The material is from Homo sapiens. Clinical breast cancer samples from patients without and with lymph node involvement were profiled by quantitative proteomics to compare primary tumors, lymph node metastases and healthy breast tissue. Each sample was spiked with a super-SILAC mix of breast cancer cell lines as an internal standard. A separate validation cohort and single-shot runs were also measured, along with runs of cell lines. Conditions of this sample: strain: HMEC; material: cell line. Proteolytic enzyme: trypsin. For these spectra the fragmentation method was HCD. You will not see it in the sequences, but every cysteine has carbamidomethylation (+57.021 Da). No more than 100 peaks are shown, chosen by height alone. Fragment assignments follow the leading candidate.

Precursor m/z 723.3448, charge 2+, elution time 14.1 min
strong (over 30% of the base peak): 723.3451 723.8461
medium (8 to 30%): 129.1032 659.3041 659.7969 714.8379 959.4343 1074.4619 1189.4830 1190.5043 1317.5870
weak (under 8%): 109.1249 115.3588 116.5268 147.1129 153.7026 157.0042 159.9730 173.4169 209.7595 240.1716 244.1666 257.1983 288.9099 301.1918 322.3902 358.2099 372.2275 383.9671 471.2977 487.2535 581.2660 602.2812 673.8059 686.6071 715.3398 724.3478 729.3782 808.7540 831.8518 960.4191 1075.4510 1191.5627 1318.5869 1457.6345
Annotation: y1 at 147.11, y2 at 244.17, y3 at 301.19, y4 at 358.21, y5 at 471.30, y7 at 729.38, y9 at 959.43, y10 at 1074.46, y11 at 1189.48, y12 at 1317.59, y12^2 at 659.30, b2 at 257.20, b3 at 372.23, b4 at 487.25, b5 at 602.28, y1-H2O at 129.10, b2-NH3 at 240.17, prec-NH3^2 at 714.84, prec^2 at 723.35, prec-NH3^2 iso1 at 715.34, prec^2 iso1 at 723.85, prec^2 iso2 at 724.35, y12 iso1 at 1318.59
Candidates:
#1 KKDDDDEEIGGPK (0.99)
Chemical formula: C59H96N16O26
Calculated mass: 1444.6682 Da
Mass error: +4.8 ppm
Explained intensity: 82%
Residues the ladder does not order: none